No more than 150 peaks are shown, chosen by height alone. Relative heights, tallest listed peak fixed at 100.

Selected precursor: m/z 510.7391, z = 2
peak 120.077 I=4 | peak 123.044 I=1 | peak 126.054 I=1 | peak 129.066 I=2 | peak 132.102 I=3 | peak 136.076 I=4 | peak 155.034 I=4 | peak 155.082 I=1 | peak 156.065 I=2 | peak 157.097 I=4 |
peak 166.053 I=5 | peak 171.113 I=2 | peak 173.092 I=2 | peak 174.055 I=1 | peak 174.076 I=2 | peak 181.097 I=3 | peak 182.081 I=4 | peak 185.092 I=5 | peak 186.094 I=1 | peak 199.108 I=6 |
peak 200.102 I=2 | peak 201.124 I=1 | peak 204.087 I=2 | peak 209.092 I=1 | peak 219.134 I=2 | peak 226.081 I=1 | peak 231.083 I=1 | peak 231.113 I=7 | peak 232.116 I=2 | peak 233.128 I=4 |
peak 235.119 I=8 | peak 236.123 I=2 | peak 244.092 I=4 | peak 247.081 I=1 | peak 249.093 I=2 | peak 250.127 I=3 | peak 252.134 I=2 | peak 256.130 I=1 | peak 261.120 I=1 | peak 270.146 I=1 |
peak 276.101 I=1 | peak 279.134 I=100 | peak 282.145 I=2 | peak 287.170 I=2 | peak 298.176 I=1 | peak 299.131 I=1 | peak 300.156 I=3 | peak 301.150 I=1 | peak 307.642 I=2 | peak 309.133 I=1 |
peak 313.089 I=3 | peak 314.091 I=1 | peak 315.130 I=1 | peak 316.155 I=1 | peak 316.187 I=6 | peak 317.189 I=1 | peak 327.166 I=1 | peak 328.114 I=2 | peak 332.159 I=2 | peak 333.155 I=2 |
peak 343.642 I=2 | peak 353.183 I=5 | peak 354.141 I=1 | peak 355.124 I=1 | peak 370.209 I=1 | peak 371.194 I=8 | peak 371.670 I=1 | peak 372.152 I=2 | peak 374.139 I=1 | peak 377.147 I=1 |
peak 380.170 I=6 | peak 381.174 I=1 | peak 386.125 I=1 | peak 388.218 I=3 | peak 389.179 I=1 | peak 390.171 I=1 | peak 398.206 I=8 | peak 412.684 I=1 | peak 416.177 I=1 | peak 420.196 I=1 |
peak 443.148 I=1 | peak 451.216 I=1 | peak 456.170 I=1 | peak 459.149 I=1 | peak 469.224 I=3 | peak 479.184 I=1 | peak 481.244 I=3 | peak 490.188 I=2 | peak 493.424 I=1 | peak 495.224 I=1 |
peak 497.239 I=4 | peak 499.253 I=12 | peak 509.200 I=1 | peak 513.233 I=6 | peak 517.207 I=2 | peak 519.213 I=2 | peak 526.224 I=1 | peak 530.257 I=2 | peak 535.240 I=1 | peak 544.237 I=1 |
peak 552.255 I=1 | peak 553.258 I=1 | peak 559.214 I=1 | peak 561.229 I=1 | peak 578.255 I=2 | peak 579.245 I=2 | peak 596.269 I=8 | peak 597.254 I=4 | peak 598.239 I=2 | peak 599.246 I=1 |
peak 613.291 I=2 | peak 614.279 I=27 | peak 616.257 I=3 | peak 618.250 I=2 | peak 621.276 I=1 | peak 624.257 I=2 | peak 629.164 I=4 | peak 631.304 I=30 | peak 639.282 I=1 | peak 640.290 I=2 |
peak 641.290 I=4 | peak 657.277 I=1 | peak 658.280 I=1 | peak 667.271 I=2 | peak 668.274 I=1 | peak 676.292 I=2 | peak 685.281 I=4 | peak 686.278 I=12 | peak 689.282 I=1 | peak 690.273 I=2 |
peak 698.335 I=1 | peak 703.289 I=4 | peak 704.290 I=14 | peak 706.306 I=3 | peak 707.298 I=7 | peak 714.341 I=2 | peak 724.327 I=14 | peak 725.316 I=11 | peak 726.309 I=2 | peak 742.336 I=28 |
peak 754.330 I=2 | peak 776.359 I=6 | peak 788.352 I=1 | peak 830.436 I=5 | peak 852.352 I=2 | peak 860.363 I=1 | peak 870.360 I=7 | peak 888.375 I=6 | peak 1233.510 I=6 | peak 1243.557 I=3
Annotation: 136.076 is imm. Y, 155.082 is internal TA-H2O, 171.113 is a(2), 173.092 is internal TA, 181.097 is b(2)-H2O, 182.081 is y(1), 199.108 is b(2), 200.102 is internal AQ, 244.092 is internal QD, 252.134 is internal PTA-H2O, 270.146 is internal PTA, 279.134 is y(2), 282.145 is b(3)-H2O, 300.156 is b(3), 301.150 is internal TAQ, 315.130 is internal AQD, 353.183 is b(4)-H2O, 371.194 is b(4), 372.152 is internal QDQ, 389.179 is y(3)-H2O, 390.171 is y(3)-NH3, 398.206 is internal PTAQ, 416.177 is internal TAQD, 481.244 is b(5)-H2O, 499.253 is b(5), 513.233 is internal PTAQD, 596.269 is b(6)-H2O, 597.254 is b(6)-NH3, 614.279 is b(6), 641.290 is internal PTAQDQ, 704.290 is y(6)-NH3, 714.341 is a(7), 724.327 is b(7)-H2O, 725.316 is b(7)-NH3, 742.336 is b(7)
Putative peptide: TPTAQDQPY
Estimated confidence: very high, 99%
Formula: C44H65N11O17 | Mass error: +7.5 ppm | Matched intensity: 50% | Source protein: Protein ITPRID2 (ITPRID2, P28290) | Organism: Homo sapiens | Measured neutral mass: 1019.464 Da

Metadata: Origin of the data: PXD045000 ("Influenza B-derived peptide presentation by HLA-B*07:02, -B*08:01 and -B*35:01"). The sample analysed here came from Homo sapiens. Recorded for this sample: strain: C1R.B*35:01; material: B-lymphoblastoid cells; genotype: transfected with HLA-B*35:01; treatment: uninfected; extract: HLA class I peptides immunopurified with W6/32 antibody; fraction: pool 6. Measurement was carried out with no protease digestion. Measurements were performed with Q Exactive as the instrument.